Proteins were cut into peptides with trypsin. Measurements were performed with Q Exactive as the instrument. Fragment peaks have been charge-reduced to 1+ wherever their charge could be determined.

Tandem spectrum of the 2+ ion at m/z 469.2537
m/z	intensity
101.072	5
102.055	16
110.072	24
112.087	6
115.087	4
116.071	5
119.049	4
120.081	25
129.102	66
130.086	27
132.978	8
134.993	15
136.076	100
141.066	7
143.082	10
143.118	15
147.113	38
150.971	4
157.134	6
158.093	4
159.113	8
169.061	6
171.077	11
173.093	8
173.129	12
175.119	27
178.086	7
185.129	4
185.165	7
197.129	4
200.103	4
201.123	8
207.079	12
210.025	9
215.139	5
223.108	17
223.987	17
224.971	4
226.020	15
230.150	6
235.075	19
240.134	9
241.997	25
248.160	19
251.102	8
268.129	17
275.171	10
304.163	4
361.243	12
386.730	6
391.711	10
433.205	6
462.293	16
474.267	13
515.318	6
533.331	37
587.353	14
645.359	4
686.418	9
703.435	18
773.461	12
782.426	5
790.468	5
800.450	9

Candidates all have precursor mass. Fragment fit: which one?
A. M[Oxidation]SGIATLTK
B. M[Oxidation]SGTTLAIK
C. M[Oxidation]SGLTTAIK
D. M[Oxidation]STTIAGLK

Answer: A, M[Oxidation]SGIATLTK.

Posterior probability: 99%
Matched peaks: y1 +K = 147.11 | y2 +T = 248.16 | y3 +L = 361.24 | y4 +T = 462.29 | y5 +A = 533.33 | y7 +GI = 703.44 | y8 +S = 790.47 | b2 +M[Oxidation]S = 235.08 | y1-H2O = 129.10 | y1-NH3 = 130.09 | y2-H2O = 230.15 | y5-H2O = 515.32 | y8-H2O 2+ = 386.73 | b2-CH4SO = 171.08 | a2 = 207.08